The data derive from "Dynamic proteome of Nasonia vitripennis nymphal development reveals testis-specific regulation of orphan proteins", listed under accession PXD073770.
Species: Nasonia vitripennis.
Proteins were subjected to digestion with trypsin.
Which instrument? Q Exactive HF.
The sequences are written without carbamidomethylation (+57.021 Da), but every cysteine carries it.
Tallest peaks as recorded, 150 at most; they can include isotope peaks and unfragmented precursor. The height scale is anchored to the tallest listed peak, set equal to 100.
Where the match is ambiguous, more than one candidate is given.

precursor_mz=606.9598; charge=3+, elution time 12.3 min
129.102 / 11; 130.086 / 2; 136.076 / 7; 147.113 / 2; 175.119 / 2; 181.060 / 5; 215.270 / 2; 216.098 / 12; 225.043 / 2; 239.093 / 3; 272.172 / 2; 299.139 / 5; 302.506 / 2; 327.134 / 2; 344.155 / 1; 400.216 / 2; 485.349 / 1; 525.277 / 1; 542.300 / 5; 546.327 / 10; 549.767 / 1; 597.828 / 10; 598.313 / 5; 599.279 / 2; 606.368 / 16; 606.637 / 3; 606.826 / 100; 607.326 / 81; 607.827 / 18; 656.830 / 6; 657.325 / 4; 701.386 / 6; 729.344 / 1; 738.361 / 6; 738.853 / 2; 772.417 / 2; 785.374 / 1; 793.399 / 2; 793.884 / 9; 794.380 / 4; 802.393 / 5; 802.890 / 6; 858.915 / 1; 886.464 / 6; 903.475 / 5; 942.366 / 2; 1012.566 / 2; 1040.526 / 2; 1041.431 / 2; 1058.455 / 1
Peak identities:
m/z 129.10: y1-H2O
m/z 130.09: y1-NH3
m/z 136.08: Y immonium
m/z 147.11: y1
m/z 216.10: b2
m/z 327.13: b3-NH3
m/z 344.16: b3
m/z 400.22: internal PSSK
m/z 546.33: y5
m/z 656.83: y12^2
m/z 729.34: y13-H2O^2
m/z 738.36: y13^2
m/z 793.40: y14-H2O^2
m/z 793.88: y14-NH3^2
m/z 794.38: y14-NH3^2 iso1
m/z 802.39: y14^2
m/z 802.89: y14^2 iso1
m/z 886.46: y8-NH3
m/z 903.48: y8
m/z 1040.53: y9
Proposed sequence: SQQYSNAHEEVPSSKK (fairly high, 90%)
Modified residues: none
Calculated monoisotopic mass: 1817.8544 Da
Intensity explained: 26%
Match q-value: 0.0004
Taxon: Nasonia vitripennis
Order not shown by the fragments: S1-Q2, S5-A7, E9-V11, P12-K15